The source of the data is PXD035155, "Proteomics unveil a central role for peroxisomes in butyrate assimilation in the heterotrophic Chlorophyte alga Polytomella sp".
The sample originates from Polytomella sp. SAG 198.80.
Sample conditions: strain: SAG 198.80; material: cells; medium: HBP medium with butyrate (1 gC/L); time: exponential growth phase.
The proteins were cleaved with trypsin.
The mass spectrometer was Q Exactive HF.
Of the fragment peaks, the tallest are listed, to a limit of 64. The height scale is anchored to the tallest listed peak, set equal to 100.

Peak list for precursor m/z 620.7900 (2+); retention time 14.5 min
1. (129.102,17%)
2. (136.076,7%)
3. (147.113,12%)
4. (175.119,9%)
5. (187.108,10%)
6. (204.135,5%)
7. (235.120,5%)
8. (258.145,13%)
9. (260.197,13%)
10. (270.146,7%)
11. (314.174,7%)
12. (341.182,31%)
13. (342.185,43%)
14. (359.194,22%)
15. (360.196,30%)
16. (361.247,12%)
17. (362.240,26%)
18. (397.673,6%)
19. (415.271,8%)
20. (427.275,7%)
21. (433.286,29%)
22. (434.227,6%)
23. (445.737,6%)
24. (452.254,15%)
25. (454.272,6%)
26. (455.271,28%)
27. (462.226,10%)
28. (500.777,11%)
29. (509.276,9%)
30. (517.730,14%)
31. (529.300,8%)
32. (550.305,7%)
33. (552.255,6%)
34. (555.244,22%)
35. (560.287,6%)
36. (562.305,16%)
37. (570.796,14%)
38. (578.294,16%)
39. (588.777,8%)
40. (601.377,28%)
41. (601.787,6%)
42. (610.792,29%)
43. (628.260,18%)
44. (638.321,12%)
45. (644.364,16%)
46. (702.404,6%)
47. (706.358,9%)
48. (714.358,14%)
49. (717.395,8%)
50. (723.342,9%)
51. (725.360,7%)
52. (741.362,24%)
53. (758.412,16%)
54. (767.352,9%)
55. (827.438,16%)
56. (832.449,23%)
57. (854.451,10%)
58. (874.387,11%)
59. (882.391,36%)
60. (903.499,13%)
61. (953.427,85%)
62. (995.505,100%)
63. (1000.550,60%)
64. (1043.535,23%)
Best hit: SSIADEEFSQK
Match probability: 0.99
Also possible: none
Mods: none
Calculated mass: 1239.5619 Da
Share of listed intensity explained: 23%
Bonds covered: 6 of 10
From protein: Aldehyde dehydrogenase domain-containing protein (PPAR00522_LOCUS22303, A0A7S0VM25)
Location: 6-16
Measured neutral mass: 1239.565 Da
Order taken from the database: S1-I3, F8-Q10
Identified fragments: 129.102 [y1-H2O]; 147.113 [y1]; 258.145 [y2-NH3]; 270.146 [b3-H2O]; 341.182 [b4-H2O]; 359.194 [b4]; 509.276 [y4]; 638.321 [y5]; 767.352 [y6]; 882.391 [y7]; 953.427 [y8]